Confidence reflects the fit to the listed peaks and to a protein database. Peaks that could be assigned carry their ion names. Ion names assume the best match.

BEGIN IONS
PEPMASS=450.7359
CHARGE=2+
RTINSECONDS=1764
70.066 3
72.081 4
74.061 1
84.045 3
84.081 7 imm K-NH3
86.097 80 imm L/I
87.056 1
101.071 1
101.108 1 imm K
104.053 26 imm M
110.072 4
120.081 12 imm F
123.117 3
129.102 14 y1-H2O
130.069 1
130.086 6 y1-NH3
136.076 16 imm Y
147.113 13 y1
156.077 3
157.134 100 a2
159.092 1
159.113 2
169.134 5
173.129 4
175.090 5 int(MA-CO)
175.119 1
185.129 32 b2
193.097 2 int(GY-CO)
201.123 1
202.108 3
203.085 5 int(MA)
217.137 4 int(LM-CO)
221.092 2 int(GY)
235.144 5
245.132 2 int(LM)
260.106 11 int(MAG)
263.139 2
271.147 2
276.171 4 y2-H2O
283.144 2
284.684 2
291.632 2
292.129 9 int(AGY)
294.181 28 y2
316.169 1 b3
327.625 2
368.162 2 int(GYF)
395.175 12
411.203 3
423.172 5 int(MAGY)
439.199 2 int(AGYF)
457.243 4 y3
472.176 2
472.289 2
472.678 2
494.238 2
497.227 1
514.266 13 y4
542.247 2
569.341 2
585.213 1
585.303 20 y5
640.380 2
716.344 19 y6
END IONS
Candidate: ALMAGYFK 99%
PTMs: none
Calculated monoisotopic mass: 899.4575 Da
Explained intensity: 83%
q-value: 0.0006
Measured neutral mass: 899.457 Da

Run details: The protease here was trypsin. Note that the data were acquired on Q Exactive with HCD fragmentation.